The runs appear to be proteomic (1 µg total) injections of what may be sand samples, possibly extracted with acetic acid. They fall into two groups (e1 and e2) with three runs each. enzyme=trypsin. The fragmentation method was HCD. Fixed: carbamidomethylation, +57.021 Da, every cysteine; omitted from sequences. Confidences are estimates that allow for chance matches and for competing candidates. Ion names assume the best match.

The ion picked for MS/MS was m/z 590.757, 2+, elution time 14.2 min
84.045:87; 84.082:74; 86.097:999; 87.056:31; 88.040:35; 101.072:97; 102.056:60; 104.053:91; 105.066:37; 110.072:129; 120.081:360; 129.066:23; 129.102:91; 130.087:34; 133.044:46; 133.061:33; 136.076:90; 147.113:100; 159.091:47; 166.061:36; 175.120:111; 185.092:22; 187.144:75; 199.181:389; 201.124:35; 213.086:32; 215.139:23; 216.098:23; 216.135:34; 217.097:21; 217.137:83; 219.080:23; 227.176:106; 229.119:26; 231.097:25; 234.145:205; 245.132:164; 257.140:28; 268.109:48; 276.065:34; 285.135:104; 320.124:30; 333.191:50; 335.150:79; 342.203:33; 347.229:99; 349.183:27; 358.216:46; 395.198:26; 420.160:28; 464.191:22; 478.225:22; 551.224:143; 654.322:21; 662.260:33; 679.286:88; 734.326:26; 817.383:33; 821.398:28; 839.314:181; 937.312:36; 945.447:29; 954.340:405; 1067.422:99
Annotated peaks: 84.045 -> imm E-18; 86.097 -> imm L/I; 88.040 -> imm D; 101.072 -> imm Q; 102.056 -> imm E; 133.044 -> imm C(cam); 175.120 -> y1; 199.181 -> a2; 201.124 -> LD-28 internal; 216.098 -> QS internal; 227.176 -> b2; 229.119 -> LD internal; 276.065 -> DC internal; 335.150 -> y2; 342.203 -> b3; 420.160 -> y6(2+); 464.191 -> y3; 551.224 -> y4; 662.260 -> y5-17; 679.286 -> y5; 839.314 -> y6; 937.312 -> y7-17; 954.340 -> y7; 1067.422 -> y8
Rank 1: ILDCQSECR - confident, 99%
PTMs: only the fixed ones
Molecular formula: C45H77N15O18S2
Explained intensity: 56%
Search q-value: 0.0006
Neutral mass: 1179.499 Da
Cleavage: one end was not made by the enzyme
Order not shown by the fragments: none